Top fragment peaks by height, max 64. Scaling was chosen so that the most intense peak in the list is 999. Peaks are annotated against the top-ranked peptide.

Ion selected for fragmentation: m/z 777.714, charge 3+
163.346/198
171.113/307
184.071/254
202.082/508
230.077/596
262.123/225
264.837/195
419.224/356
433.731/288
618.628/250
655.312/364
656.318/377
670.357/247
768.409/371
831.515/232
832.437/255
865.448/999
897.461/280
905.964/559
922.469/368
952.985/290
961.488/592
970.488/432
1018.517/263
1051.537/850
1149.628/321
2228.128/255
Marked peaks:
419.224: y4
922.469: y8
1149.628: y10 +VK
905.964: y15(2+)
1051.537: y17(2+) +YQ
230.077: b2 +ND
768.409: y13-NH3(2+)
832.437: y14-H2O(2+)
897.461: y15-NH3(2+)
961.488: y16-NH3(2+)
202.082: a2
Candidates, best first:
1) NDYQEEFQKVKDFLQSQGK [highly likely, 90%]
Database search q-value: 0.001 | Protein match: Aminopeptidase B (Rnpep, Q8VCT3) | Taxon: Mus musculus | Observed mass: 2330.120 Da

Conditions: The sample was taken from Mus musculus. Proteolytic enzyme: trypsin. The instrument was Orbitrap Exploris 480, and the fragmentation method was HCD.